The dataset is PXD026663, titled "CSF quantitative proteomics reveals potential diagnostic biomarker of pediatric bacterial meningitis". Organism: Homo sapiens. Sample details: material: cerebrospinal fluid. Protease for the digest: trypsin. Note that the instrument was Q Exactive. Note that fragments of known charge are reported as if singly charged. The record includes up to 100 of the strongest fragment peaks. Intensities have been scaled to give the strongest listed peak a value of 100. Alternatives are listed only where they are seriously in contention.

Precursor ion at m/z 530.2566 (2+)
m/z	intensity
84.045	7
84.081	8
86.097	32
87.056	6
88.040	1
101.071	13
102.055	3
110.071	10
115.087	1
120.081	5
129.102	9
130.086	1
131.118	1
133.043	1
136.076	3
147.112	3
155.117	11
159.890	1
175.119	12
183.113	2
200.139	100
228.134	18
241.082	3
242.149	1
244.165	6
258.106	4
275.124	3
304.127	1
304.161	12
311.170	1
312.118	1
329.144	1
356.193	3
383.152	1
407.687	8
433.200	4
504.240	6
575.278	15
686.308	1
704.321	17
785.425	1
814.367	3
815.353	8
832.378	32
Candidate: (+57.02)-GLQEAAEER
Conf.: more likely than not, 65%
Alternative assignments: another sequence or form, less likely, 35%
Observed mass: 1058.499 Da
Explained peaks: a2 200.139; imm(L/I) 86.097; y7 832.378; b2 228.134; y6 704.321; y5 575.278; imm(Q) 101.071; y1 175.119; y2 304.161; y7-NH3 815.353; y7-H2O²⁺ 407.687; imm(E-H2O) 84.045; y4 504.240; a1 87.056; internal-QE 258.106; y3 433.200; imm(E) 102.055; b3 356.193; y7-H2O 814.367; internal-QEA 329.144; internal-LQ 242.149; y6-H2O 686.308